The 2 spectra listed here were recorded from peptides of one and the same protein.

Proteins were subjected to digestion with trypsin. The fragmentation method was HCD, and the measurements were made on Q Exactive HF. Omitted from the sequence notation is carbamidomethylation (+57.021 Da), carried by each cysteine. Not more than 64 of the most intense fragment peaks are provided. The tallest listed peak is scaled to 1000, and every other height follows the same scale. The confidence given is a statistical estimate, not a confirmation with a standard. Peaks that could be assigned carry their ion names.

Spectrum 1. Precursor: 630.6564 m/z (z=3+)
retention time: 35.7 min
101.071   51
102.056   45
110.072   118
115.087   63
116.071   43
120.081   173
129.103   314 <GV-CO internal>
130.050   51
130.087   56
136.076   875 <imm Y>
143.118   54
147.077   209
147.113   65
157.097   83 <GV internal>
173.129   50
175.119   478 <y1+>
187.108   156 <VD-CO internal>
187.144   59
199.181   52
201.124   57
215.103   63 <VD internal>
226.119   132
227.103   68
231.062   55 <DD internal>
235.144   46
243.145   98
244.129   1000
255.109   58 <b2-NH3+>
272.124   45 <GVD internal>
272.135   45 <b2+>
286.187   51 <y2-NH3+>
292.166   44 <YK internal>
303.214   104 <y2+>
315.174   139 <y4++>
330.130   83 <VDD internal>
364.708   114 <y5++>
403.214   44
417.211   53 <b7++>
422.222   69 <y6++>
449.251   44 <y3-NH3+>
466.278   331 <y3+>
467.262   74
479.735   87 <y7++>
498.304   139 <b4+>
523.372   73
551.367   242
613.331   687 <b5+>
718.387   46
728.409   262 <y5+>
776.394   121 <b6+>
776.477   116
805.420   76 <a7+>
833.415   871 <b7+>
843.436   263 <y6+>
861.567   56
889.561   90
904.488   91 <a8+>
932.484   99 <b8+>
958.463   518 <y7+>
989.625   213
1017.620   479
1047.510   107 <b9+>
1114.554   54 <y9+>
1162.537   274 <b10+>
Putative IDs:
- DRLLN(deam)YGVDDVYYKR (99%)

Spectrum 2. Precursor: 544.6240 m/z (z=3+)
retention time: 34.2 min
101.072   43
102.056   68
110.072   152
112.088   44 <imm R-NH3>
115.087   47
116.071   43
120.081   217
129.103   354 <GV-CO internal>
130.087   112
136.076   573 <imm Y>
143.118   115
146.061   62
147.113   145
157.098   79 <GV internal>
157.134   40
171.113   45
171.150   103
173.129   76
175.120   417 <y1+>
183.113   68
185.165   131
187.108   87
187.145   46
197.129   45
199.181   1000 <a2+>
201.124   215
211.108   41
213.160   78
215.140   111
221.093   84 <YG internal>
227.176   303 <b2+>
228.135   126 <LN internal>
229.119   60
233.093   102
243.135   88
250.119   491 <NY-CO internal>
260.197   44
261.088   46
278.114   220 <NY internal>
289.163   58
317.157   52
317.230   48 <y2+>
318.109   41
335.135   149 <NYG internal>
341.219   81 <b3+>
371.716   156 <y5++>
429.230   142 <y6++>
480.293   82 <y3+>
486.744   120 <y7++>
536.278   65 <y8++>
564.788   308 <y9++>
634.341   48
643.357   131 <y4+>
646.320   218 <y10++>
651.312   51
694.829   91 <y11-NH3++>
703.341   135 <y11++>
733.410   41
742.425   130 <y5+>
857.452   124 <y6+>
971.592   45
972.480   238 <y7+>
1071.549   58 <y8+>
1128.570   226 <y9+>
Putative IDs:
- LLNYGVDDVYYK(me)R (90%)

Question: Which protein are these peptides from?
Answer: Protein ZPS1 (ZPS1, Q12512, Saccharomyces cerevisiae).

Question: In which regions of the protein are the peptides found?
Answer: DRLLNYGVDDVYYKR (80-94), LLNYGVDDVYYKR (82-94).

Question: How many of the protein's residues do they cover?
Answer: Together they cover 15 out of 249 residues (6%).